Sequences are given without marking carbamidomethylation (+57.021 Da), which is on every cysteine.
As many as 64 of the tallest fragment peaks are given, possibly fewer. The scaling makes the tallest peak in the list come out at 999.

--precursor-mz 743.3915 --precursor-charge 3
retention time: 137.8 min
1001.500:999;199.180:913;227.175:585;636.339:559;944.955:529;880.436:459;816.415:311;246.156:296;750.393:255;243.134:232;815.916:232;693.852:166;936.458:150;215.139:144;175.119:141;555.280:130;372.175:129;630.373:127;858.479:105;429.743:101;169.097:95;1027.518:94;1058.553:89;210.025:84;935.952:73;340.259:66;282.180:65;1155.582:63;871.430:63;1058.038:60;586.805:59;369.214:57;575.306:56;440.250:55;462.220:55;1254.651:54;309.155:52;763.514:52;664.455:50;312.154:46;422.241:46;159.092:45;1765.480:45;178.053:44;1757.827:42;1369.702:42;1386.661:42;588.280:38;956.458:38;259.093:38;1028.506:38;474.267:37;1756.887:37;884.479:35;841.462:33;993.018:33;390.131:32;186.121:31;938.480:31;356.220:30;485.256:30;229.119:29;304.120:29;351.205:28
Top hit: LILEEMLDVQADLDRVEAR 0.99
Modifications: none | Formula: C95H162N26O33S | Calculated mass: 2227.1518 Da | Precursor error: +0.4 ppm | Order not shown by the fragments: Q10-D12, L13-D14, V16-E17
Ions assigned: 175.119: y1+ +R, 246.156: y2+ +A, 474.267: y4+ +VE, 630.373: y5+ +R, 858.479: y7+ +LD, 429.743: y7++, 586.805: y10++ +QAD, 636.339: y11++ +V, 693.852: y12++ +D, 750.393: y13++ +L, 815.916: y14++ +M, 880.436: y15++ +E, 944.955: y16++ +E, 1001.500: y17++ +L, 1058.038: y18++ +I, 227.175: b2+ +LI, 340.259: b3+ +L, 1027.518: b18++, 1155.582: y10-NH3+, 1254.651: y11-NH3+, 871.430: y15-H2O++, 935.952: y16-H2O++, 199.180: a2+, 215.139: internal LE-CO, 229.119: internal LD, 243.134: internal LE, 259.093: internal EE, 356.220: internal ILE, 372.175: internal LEE, 390.131: internal EEM, 816.415: y14++ 13C, 936.458: y16-H2O++ 13C

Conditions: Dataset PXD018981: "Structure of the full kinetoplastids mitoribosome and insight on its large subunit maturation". Species listed for the study: Leishmania tarentolae and Trypanosoma cruzi cruzi. Peptides were generated by digestion with trypsin. Mass spectrometer: Q Exactive.